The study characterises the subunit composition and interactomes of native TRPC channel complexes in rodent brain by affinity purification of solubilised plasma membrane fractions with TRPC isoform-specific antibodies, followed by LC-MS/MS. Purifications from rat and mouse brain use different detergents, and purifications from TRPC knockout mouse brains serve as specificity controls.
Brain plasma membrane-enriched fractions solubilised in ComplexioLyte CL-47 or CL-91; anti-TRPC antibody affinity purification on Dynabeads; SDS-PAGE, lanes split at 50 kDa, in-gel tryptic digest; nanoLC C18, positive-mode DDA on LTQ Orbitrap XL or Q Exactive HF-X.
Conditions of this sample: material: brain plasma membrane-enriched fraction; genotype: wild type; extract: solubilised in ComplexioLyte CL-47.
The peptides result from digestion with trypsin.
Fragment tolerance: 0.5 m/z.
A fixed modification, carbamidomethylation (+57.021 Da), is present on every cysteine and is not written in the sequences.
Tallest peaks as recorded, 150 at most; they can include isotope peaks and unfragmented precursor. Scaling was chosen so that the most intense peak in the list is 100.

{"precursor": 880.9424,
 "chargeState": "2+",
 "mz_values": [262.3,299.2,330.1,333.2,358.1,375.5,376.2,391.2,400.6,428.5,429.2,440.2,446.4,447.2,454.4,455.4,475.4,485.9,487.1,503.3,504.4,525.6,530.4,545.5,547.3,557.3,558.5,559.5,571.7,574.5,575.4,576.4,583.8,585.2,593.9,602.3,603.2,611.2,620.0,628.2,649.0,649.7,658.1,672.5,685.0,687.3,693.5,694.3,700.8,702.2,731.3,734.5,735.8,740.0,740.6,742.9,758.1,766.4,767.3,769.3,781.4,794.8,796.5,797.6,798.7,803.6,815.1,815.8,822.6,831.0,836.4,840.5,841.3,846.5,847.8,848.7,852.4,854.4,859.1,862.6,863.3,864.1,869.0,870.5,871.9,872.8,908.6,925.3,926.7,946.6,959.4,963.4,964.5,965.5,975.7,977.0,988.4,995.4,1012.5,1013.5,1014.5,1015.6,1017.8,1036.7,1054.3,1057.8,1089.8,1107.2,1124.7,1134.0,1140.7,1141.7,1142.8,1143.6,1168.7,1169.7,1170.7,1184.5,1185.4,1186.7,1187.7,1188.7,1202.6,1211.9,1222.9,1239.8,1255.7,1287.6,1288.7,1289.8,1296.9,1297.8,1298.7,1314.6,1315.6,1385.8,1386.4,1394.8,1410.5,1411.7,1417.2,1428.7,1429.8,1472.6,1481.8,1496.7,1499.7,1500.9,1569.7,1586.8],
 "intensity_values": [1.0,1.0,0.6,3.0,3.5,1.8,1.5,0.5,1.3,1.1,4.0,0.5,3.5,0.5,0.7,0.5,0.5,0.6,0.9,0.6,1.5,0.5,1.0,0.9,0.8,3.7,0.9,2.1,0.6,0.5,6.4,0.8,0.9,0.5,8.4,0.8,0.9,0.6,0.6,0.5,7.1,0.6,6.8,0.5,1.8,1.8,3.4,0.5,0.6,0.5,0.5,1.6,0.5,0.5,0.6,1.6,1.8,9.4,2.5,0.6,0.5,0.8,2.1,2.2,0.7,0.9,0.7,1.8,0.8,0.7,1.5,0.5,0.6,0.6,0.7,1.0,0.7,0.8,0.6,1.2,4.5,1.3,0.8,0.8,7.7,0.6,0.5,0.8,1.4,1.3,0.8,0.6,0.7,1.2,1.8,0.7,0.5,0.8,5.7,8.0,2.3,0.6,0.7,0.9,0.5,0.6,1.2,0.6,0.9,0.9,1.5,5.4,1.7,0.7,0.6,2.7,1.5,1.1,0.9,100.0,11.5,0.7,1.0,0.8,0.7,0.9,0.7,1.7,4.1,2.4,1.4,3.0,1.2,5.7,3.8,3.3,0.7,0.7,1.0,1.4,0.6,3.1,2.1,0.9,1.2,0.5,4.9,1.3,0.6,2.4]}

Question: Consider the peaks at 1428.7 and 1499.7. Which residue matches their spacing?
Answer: The match is alanine (A): gap 71.0, residue mass 71.0.

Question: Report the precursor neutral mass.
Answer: By the relation M = (m/z − 1.00728) × 2, M is 1759.870 Da.

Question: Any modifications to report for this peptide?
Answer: No, none.

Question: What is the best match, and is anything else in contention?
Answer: EFVAQPNCQQLLASR 0.99

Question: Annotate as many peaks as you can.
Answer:
m/z 333.2: y3
m/z 358.1: b3-H2O
m/z 446.4: y4
m/z 557.3: b5-H2O
m/z 558.5: b5-H2O+i
m/z 559.5: y5
m/z 575.4: b5
m/z 576.4: b5+i
m/z 593.9: y10(2+)
m/z 649.0: y11-H2O(2+)
m/z 658.1: y11(2+)
m/z 693.5: y12(2+)
m/z 797.6: y7-H2O
m/z 798.7: y7-H2O+i
m/z 871.9: parent-H2O(2+)
m/z 1169.7: y10-NH3
m/z 1170.7: y10-NH3+i
m/z 1186.7: y10
m/z 1187.7: y10+i
m/z 1314.6: y11
m/z 1315.6: b11
m/z 1385.8: y12
m/z 1428.7: b12
m/z 1429.8: b12+i
m/z 1499.7: b13
m/z 1500.9: b13+i
m/z 1586.8: b14

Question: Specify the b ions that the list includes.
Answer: b5, b11, b12, b13 and b14.

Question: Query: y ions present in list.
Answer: y3, y4, y5, y10, y11 and y12.

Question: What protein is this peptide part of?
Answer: Short transient receptor potential channel 4 (Trpc4, Q9QUQ5, Mus musculus), residues 299 to 313 (shared; other genes: 1).